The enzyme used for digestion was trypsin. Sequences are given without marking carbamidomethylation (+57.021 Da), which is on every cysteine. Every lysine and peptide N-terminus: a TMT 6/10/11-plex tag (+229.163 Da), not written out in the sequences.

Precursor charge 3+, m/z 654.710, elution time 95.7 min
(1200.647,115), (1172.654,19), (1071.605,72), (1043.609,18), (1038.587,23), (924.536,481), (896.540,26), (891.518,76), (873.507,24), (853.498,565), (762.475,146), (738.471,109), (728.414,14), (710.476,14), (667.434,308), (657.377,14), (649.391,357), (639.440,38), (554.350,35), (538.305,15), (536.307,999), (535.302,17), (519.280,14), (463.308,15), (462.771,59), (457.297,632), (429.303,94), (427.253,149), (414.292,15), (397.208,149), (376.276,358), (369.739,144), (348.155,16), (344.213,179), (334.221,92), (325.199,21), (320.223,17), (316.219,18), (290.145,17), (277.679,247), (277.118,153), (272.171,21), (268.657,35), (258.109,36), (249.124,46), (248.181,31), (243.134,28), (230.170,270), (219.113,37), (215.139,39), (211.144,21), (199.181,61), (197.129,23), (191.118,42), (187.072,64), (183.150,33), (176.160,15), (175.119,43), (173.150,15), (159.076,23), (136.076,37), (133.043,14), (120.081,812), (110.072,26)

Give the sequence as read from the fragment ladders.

Precursor m/z 654.710 at 3+ works out to 1961.108 Da neutral mass.

y-ion series, C-terminus onward, starting at 19.018 (water plus a proton):
y1 376.276: +357.258 = K(+229.16)
y2 536.307: +160.031 = C(+57.02)
y3 649.391: +113.084 = L/I
y4 762.475: +113.084 = L/I
y5 891.518: +129.043 = E
y6 1038.587: +147.069 = F
From the final y ion to the full peptide (MH+): 923.53 = an unassigned stretch

b fragments, read from the N-terminus, starting with one proton (1.007):
b1 344.213: +343.206 = N with the terminal +229.16
b2 457.297: +113.084 = L/I
b3 554.350: +97.053 = P
b4 667.434: +113.084 = L/I
b5 738.471: +71.037 = A
b6 853.498: +115.027 = D
b7 924.536: +71.038 = A
b8 1071.605: +147.069 = F
b9 1200.647: +129.042 = E

Matched to NLPLADAFELICK, 1961.106 Da calc. The masses do not tell L from I, so that choice is not read from the ladders.

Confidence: secure, 99%
Identified fragments:
376.276	y1 +K
536.307	y2 +C
268.657	y2²⁺
649.391	y3 +I
325.199	y3²⁺
762.475	y4 +L
891.518	y5 +E
1038.587	y6 +F
344.213	b1 +N
457.297	b2 +L
554.350	b3 +P
667.434	b4 +L
738.471	b5 +A
853.498	b6 +D
924.536	b7 +A
1071.605	b8 +F
1200.647	b9 +E
519.280	y2-NH3
873.507	y5-H2O
316.219	a1
429.303	a2
639.440	a4
710.476	a5
896.540	a7
1043.609	a8
1172.654	a9
159.076	int AD-CO
183.150	int LP-CO
187.072	int AD
191.118	int AF-CO
211.144	int LP
215.139	int EL-CO
219.113	int AF
243.134	int EL
249.124	int FE-CO
258.109	int ADA
277.118	int FE
348.155	int AFE
397.208	int PLAD
120.081	Imm-F
133.043	Imm-C(cam)
230.170	intact tag